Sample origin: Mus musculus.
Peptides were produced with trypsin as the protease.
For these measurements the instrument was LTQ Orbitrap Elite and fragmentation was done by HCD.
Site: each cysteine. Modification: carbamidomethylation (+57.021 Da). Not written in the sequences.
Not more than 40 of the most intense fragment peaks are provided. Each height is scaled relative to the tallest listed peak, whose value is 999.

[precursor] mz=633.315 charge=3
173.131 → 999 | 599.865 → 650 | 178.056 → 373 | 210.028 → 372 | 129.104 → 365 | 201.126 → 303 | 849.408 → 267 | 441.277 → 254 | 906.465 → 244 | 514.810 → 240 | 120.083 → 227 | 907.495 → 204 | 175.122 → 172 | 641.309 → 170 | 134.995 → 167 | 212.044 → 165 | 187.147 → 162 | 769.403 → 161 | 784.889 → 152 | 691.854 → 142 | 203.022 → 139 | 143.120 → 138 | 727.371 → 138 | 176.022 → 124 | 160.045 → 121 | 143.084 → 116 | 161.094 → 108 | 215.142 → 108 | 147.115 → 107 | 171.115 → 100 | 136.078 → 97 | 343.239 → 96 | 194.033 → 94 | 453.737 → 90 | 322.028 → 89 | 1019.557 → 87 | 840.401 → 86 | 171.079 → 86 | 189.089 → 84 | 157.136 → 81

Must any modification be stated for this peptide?
Negative.

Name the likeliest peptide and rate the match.
SLEDAAEYIHKAEHER (confidence 90%)

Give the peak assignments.
imm(Y) at 136.078, a2 at 173.131, y1 at 175.122, b2 at 201.126, y7²⁺ at 453.737, y5 at 641.309, y11²⁺ at 691.854, y12²⁺ at 727.371, y6 at 769.403, y13²⁺ at 784.889, y14-H2O²⁺ at 840.401, y14²⁺ at 849.408, y7 at 906.465, y8 at 1019.557

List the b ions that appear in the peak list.
b2.

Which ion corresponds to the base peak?
m/z 173.131 represents a2, namely the first 2 residues (SL), charge 1+, minus CO.